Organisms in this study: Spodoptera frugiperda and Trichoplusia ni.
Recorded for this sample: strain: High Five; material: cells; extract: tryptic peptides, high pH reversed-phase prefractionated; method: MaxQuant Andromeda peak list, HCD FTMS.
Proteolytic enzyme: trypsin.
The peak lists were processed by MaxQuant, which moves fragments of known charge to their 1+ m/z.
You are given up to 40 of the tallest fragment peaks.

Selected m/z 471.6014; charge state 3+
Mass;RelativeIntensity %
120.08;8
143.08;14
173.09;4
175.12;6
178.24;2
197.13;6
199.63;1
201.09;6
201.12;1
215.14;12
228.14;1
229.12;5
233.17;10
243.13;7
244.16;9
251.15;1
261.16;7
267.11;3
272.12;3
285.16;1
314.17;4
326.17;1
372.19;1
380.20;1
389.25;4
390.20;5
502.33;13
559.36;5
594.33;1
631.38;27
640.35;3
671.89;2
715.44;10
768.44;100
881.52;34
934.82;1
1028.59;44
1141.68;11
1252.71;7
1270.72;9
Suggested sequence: AAEIFIHELTLR (prob. 99%)
PTMs: none | Calculated mass: 1411.7823 Da | Precursor error: +0.0 ppm | Explained intensity: 88% | Bond coverage: 9 of 11 | Measured neutral mass: 1411.782 Da
Identified fragments: immonium F = 120.08 | b2 = 143.08 | AE-CO internal = 173.09 | y1 = 175.12 | LT-H2O internal = 197.13 | AE internal = 201.09 | LT internal = 215.14 | IF-CO internal = 233.17 | EI internal = 243.13 | IH internal = 251.15 | IF internal = 261.16 | HE internal = 267.11 | b3 = 272.12 | AEI internal = 314.17 | y3 = 389.25 | EIF internal = 390.20 | y4 = 502.33 | y5 = 631.38 | y6 = 768.44 | y7 = 881.52 | y8 = 1028.59 | y9 = 1141.68 | y10-H2O = 1252.71 | y10 = 1270.72